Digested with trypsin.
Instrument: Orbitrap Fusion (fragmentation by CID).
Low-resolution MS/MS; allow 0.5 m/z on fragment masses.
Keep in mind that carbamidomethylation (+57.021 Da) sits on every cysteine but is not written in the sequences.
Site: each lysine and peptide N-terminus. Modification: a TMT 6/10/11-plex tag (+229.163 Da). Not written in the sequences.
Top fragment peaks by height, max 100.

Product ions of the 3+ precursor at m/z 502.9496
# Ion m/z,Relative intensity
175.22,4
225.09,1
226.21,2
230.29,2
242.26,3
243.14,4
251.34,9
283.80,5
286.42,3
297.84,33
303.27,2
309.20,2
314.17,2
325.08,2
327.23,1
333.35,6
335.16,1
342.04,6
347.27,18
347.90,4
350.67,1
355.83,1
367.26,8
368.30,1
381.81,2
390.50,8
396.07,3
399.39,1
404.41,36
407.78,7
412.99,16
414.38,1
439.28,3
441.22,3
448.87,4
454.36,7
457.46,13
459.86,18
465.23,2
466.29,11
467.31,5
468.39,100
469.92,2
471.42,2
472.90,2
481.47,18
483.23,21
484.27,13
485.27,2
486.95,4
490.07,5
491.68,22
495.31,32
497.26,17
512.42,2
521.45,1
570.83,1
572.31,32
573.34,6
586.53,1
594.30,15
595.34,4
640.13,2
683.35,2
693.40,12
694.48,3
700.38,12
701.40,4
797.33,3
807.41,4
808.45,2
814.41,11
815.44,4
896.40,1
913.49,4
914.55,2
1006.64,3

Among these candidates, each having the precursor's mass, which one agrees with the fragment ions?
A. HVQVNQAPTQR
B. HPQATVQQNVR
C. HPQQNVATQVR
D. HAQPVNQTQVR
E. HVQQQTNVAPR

A - HVQVNQAPTQR. A count of matched b and y ions gives 23 for A, 3 for B, 4 for C, 6 for D and 9 for E.

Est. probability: 99%
Matched peaks: 468.39 -> b6^2+ | 404.41 -> b5^2+ | 297.84 -> b3^2+ | 572.31 -> y5 | 483.23 -> y4-H2O | 347.27 -> b4^2+ | 497.26 -> prec-H2O^3+ | 594.30 -> b3 | 457.46 -> y8^2+ | 700.38 -> y6 | 693.40 -> b4 | 466.29 -> b2 | 814.41 -> y7 | 251.34 -> y4^2+ | 367.26 -> b1 | 407.78 -> y7^2+ | 573.34 -> y5 iso1 | 807.41 -> b5 | 595.34 -> b3 iso1 | 815.44 -> y7 iso1 | 701.40 -> y6 iso1 | 913.49 -> y8 | 175.22 -> y1 | 694.48 -> b4 iso1 | 1006.64 -> b7 | 683.35 -> y6-NH3 | 808.45 -> b5 iso1 | 914.55 -> y8 iso1 | 368.30 -> b1 iso1